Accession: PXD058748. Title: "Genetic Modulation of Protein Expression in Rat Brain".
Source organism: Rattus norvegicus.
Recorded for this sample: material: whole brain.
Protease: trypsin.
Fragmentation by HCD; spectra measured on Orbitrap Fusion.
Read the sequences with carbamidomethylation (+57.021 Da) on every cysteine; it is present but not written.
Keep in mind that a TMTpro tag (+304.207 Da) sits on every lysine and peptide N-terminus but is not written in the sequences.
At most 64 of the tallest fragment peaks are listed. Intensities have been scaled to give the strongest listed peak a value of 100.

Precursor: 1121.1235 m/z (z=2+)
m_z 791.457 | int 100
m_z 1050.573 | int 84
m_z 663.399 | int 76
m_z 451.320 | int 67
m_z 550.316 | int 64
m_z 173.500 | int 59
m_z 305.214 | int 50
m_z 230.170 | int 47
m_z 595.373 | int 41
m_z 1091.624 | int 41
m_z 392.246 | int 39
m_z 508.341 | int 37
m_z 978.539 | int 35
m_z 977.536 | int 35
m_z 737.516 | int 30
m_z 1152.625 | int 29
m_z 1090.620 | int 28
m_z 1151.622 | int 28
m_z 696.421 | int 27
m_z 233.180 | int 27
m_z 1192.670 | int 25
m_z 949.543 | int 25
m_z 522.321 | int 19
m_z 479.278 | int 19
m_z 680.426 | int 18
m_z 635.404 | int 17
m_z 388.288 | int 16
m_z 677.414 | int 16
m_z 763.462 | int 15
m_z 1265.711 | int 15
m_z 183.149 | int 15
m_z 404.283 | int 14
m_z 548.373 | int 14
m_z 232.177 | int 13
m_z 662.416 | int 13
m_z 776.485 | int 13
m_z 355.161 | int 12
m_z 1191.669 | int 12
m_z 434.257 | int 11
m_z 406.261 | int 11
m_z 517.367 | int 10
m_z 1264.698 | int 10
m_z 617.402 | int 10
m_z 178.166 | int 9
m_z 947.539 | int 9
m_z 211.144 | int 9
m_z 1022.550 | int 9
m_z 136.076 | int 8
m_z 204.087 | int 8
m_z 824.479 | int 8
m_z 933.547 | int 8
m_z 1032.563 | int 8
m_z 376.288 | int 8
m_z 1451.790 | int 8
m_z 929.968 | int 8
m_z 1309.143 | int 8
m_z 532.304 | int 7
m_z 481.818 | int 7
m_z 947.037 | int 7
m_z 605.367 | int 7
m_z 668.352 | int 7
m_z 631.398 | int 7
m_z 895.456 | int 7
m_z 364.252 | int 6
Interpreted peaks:
| m/z | ion |
|---|---|
| 451.32 | y1 +K |
| 508.34 | y2 +G |
| 595.37 | y3 +S |
| 696.42 | y4 +T |
| 824.48 | y5 +Q |
| 1050.57 | y7 +PE |
| 1151.62 | y8 +T |
| 1264.70 | y9 +L |
| 392.25 | b1 +S |
| 479.28 | b2 +S |
| 550.32 | b3 +A |
| 663.40 | b4 +L |
| 791.46 | b5 +Q |
| 977.54 | b6 +W |
| 1090.62 | b7 +L |
| 1191.67 | b8 +T |
| 1032.56 | y7-18 |
| 532.30 | b3-18 |
| 364.25 | a1 |
| 522.32 | a3 |
| 635.40 | a4 |
| 763.46 | a5 |
| 949.54 | a6 |
| 355.16 | internal-PEQ |
| 305.21 | whole tag |
| 978.54 | b6 iso1 |
| 1152.63 | y8 iso1 |
First choice: SSALQWLTPEQTSGK, near certain, 99%
Calculated monoisotopic mass: 2240.2298 Da | Mass error: +1.2 ppm | Intensity explained: 62% | Bonds covered: 13 of 14 | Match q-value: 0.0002 | Protein: Leukotriene A-4 hydrolase (Lta4h, P30349) | Position in protein: 113-127 | Organism: Rattus norvegicus | Observed mass: 2240.232 Da | Order taken from the database: P9-E10